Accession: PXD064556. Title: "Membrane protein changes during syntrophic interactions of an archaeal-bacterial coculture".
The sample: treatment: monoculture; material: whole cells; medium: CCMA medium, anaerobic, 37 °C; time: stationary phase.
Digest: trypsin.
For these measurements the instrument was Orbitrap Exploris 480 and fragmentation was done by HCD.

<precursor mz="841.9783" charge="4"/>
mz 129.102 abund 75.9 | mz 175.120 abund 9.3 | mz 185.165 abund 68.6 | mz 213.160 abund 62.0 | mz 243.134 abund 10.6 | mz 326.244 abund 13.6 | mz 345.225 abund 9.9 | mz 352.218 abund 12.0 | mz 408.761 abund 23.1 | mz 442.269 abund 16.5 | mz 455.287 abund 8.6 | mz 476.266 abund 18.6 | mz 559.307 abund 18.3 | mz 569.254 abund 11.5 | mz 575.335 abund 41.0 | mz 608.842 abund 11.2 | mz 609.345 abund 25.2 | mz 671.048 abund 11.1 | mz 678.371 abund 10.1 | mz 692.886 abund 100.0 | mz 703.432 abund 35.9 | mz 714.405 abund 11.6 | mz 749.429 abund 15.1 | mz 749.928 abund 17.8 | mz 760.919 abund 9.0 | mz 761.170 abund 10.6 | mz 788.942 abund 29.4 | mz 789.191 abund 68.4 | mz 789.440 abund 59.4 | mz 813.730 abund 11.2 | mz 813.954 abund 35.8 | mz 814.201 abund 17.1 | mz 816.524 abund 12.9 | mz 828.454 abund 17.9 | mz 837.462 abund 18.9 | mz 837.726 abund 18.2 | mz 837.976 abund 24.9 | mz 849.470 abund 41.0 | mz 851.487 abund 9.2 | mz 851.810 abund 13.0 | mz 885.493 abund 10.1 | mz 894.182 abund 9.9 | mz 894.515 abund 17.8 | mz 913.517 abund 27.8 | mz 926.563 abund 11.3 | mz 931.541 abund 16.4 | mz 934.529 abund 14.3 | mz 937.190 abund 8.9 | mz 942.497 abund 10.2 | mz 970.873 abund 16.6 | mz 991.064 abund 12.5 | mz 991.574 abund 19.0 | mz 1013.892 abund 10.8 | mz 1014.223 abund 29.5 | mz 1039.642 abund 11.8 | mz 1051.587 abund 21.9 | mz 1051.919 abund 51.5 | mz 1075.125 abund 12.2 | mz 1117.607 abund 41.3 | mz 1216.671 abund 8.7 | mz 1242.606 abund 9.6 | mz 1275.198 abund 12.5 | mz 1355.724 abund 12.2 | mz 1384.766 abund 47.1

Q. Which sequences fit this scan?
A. IVLETEKLLNSDALKAEIPAVGEDIKVMGLR
Confidence: very high, 99%
Alternative assignments: none

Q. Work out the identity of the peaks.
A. y1 175.120, a2 185.165, b2 213.160, int LE 243.134, b3 326.244, y3 345.225, y6(2+) 352.218, y7(2+) 408.761, int LKAE 442.269, b4 455.287, y4 476.266, y10(2+) 559.307, y5 575.335, y11(2+) 608.842, y17(3+) 609.345, b12(2+) 678.371, y13(2+) 692.886, y6 703.432, y14(2+) 749.429, y14(2+) M+1 749.928, y29(4+) 788.942, y29(4+) M+1 789.191, y29(4+) M+2 789.440, y15(2+) 813.954, precursor-NH3(4+) 837.726, precursor-NH3(4+) M+1 837.976, y16(2+) 849.470, y24(3+) 851.487, y25(3+) 894.182, y25(3+) M+1 894.515, y17(2+) 913.517, b8 926.563, y8 931.541, b17(2+) 934.529, y26(3+) 937.190, y27(3+) 970.873, b18(2+) 991.064, b18(2+) M+1 991.574, y28(3+) 1013.892, y28(3+) M+1 1014.223, b9 1039.642, y29(3+) 1051.587, y29(3+) M+1 1051.919, y10 1117.607, y11 1216.671, b24(2+) 1275.198, y13 1384.766